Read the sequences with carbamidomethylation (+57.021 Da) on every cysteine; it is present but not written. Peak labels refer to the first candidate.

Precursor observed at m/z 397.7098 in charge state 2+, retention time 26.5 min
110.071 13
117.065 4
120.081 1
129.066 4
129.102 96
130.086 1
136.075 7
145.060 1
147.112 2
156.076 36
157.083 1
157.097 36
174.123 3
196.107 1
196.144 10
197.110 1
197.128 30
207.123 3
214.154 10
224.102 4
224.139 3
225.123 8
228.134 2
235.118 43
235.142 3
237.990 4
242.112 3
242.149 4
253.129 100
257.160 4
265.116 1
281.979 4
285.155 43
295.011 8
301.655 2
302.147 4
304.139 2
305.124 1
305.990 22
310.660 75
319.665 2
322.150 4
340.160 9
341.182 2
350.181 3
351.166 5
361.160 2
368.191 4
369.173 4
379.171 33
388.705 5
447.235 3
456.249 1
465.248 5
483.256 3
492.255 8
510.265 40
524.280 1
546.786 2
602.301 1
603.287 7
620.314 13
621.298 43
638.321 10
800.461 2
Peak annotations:
| m/z | ion |
|---|---|
| 110.07 | immonium H |
| 117.07 | int(GS-CO) |
| 129.10 | a2 |
| 145.06 | int(GS) |
| 156.08 | y1 |
| 157.10 | b2 |
| 214.15 | int(QI-CO) |
| 224.10 | int(GSP-H2O) |
| 228.13 | int(VQ) |
| 235.12 | y2-H2O |
| 242.11 | int(GSP) |
| 242.15 | int(QI) |
| 253.13 | y2 |
| 257.16 | a3 |
| 285.16 | b3 |
| 310.66 | y6-H2O 2+ |
| 319.67 | y6 2+ |
| 322.15 | y3-H2O |
| 340.16 | y3 |
| 379.17 | y4-H2O |
| 388.71 | p-H2O 2+ |
| 492.26 | y5-H2O |
| 510.27 | y5 |
| 524.28 | b6-H2O |
| 620.31 | y6-H2O |
| 621.30 | y6-NH3 |
| 638.32 | y6 |
Candidate: GVQIGSPH (confident, 98%)
Calculated monoisotopic mass: 793.4083 Da
Explained intensity: 79%
Order not fixed by the main ion series: G1-V2, I4-G5

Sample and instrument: Taxon: Homo sapiens. The fragmentation method was HCD.